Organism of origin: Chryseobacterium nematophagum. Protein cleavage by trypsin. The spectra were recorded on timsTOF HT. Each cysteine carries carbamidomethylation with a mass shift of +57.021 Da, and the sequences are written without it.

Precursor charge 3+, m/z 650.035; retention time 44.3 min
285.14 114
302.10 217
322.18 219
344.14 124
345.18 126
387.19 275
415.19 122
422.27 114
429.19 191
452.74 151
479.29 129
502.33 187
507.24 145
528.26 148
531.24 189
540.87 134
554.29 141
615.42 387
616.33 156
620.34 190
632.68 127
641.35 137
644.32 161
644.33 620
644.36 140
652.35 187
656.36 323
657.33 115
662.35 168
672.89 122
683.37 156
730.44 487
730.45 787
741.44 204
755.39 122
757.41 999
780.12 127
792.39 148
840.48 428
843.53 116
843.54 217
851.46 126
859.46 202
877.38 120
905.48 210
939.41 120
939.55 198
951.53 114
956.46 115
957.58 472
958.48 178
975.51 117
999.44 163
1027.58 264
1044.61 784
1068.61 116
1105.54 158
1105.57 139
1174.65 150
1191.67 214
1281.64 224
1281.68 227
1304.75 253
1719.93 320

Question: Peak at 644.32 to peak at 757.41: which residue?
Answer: The step is 113.09; leucine or isoleucine (L/I) has residue mass 113.08 and matches it.

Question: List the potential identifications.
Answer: TKDGELLFSNIDLNLKK (very high)

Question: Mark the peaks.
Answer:
ion	m/z
int(DGE)	302.10
b3	345.18
y7++	422.27
b8++	452.74
y8++	479.29
y4	502.33
b5	531.24
y5	615.42
a6	616.33
b6	644.32
parent-NH3+++	644.36
y6	730.44
b7	757.41
y7	843.53
y15-NH3++	851.46
y8-H2O	939.55
y8	957.58
y9-NH3	1027.58
y9	1044.61
b10	1105.54
y10-NH3	1174.65
y10	1191.67
y11	1304.75